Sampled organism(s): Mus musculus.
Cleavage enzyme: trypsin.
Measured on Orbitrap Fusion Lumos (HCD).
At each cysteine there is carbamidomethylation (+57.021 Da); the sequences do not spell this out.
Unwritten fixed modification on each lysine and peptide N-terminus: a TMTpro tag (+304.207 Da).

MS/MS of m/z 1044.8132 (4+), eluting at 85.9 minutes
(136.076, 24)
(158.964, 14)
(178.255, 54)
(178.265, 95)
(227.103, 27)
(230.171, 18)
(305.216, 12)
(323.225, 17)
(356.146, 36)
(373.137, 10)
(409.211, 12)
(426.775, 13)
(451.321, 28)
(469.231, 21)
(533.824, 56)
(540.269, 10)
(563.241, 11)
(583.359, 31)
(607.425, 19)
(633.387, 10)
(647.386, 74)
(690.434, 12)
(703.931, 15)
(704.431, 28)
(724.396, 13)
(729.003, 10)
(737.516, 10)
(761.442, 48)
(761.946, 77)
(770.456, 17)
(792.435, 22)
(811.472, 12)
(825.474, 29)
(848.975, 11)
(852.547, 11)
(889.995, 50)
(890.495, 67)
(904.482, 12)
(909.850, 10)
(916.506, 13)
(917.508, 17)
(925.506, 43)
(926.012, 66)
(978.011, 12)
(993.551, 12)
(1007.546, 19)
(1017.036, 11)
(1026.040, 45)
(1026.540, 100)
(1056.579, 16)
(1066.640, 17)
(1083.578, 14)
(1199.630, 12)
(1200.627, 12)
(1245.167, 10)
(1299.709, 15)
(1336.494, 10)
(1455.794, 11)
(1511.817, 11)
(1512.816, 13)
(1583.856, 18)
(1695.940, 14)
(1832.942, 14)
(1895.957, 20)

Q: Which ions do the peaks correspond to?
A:
ion	m/z
y1	451.32
y2	607.43
y6	1056.58
y11	1511.82
y13	1695.94
y16++	1026.04
y19++	1199.63
b1	737.52
b2	852.55
b2++	426.78
b4	1066.64
b4++	533.82
b5++	583.36
b6++	647.39
b7++	703.93
b8++	761.44
b9++	825.47
b10++	890.00
b11++	925.51
y3-H2O	704.43
y14-NH3++	904.48
y16-H2O++	1017.04
b11-H2O++	916.51
PEE internal	356.15
DQE internal	373.14
LPEE internal	469.23
PEEIA internal	540.27
imm(Y)	136.08
whole tag	305.22
b8++ isotope	761.95
b10++ isotope	890.50
b11++ isotope	926.01
y16++ isotope	1026.54
y11 isotope	1512.82

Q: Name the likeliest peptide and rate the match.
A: KDVDVQIDQEAYLPEEIAGGVEIYNGDRK (confidence 99%)

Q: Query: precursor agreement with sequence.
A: Theoretical m/z = 1044.8125, thus error = +0.7 ppm.

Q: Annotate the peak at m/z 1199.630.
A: At m/z 1199.630 the ion is y19++, which denotes the last 19 residues (AYLPEEIAGGVEIYNGDRK), charge 2+.

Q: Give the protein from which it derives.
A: V-type proton ATPase subunit E 1 (Atp6v1e1, P50518), residues 161 to 189.

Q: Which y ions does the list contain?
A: y1, y2, y6, y11, y13, y16 and y19.